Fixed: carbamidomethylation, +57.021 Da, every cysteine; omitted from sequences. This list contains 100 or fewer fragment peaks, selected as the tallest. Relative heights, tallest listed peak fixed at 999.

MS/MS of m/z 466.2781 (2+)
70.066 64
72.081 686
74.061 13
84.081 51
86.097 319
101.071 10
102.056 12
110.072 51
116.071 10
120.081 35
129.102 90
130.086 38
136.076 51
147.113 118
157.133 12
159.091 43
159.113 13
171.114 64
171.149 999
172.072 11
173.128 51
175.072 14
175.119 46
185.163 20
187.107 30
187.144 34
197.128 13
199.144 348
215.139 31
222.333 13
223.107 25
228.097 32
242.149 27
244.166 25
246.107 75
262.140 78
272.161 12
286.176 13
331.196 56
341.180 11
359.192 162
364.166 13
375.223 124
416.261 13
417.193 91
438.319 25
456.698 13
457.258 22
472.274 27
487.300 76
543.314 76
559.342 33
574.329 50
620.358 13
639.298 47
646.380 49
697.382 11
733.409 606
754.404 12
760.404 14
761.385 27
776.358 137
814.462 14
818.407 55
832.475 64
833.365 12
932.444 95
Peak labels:
147.113	y1 +K
262.140	y2 +D
375.223	y3 +I
559.342	y5 +AI
646.380	y6 +S
733.409	y7 +S
832.475	y8 +V
199.144	b2 +VV
286.176	b3 +S
129.102	y1-H2O
130.086	y1-NH3
814.462	y8-H2O
171.149	a2
159.113	int. VS-CO
175.072	int. SS
187.107	int. VS
228.097	int. SSA-H2O
246.107	int. SSA
272.161	int. SAI
359.192	int. SSAI
72.081	V immonium
84.081	K-NH3 immonium
86.097	L/I immonium
Candidates, best first:
#1 VVSSAIIDK, probability 99%
Error: +3.3 ppm
Intensity explained: 72%
Backbone bonds with an ion: 7 of 8
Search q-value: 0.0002
Precursor neutral mass: 930.542 Da

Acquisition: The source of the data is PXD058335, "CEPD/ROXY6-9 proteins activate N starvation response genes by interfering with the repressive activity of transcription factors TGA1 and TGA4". Sample source (organism): Arabidopsis thaliana. Recorded for this sample: strain: Col-0; material: root; treatment: biotin 150 µM, 1 h; extract: streptavidin pull-down of biotinylated proteins. Protease: trypsin. The mass spectrometer used for acquisition was Q Exactive HF. Fragments with a clear isotope pattern were recalculated as singly charged ions.